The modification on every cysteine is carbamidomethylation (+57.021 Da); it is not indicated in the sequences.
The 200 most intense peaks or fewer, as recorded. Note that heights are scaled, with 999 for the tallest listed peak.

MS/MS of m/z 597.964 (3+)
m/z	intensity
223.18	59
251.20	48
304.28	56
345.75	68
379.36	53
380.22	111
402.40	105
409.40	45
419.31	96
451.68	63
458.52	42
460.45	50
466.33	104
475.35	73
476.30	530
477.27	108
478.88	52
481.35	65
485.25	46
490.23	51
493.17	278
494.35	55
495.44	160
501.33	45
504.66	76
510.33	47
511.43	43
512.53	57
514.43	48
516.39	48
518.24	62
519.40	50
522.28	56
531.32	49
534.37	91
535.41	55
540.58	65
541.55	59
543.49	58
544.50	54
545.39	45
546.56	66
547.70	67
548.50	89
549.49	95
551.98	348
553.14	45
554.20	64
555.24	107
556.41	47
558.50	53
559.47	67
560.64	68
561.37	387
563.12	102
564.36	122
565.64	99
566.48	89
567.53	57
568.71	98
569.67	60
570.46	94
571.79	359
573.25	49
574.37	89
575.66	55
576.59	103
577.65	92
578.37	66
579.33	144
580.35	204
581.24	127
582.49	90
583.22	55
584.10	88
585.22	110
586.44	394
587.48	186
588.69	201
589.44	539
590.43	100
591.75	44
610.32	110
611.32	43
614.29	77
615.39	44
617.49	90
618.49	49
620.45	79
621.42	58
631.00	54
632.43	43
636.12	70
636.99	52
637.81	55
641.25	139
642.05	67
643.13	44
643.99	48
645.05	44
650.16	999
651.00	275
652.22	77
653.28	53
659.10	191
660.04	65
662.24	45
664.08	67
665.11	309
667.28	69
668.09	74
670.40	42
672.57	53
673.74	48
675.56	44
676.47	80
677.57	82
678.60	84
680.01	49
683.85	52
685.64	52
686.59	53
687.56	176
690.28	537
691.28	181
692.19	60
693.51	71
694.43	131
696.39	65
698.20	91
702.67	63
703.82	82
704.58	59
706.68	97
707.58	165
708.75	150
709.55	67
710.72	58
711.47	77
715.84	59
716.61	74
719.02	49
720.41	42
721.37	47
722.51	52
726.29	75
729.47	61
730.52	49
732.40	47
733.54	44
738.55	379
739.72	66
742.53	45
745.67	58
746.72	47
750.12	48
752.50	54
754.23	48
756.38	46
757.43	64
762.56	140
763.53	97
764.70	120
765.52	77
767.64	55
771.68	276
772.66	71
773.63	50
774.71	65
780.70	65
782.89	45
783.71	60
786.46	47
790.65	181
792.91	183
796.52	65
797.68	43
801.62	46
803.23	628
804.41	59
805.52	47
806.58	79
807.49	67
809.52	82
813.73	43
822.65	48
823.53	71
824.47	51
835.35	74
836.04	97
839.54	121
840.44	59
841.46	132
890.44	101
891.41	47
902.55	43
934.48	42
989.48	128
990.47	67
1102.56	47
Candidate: SYELPDGQVITIGDER - 99%
Molecular formula: C77H122N20O29
Monoisotopic mass: 1790.8687 Da
Share of listed intensity explained: 30%
Bonds covered: 10 of 15
Organism: Magallana gigas
Observed mass: 1790.870 Da
Order not shown by the fragments: S1-Y2, P5-Q8, D14-E15
Fragment matches: 380.22: b(3)+, 419.31: y(3)+, 476.30: y(4)+, 477.27: y(4)+ isotope, 493.17: b(4)+, 494.35: b(4)+ isotope, 495.44: b(9)++, 551.98: b(10)++, 589.44: y(5)+, 590.43: y(5)+ isotope, 650.16: y(12)++, 659.10: b(12)++, 687.56: b(13)++, 690.28: y(6)+, 691.28: y(6)+ isotope, 706.68: y(13)++, 771.68: y(14)++, 803.23: y(7)+, 804.41: y(7)+ isotope, 809.52: b(15)++, 890.44: b(8)+, 891.41: b(8)+ isotope, 902.55: y(8)+, 989.48: b(9)+, 990.47: b(9)+ isotope, 1102.56: b(10)+

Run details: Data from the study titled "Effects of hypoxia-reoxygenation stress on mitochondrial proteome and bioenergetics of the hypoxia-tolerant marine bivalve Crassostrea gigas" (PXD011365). The biological source of the sample is Magallana gigas. The enzyme used for digestion was trypsin. MS2 resolution: low (0.5 m/z tolerance).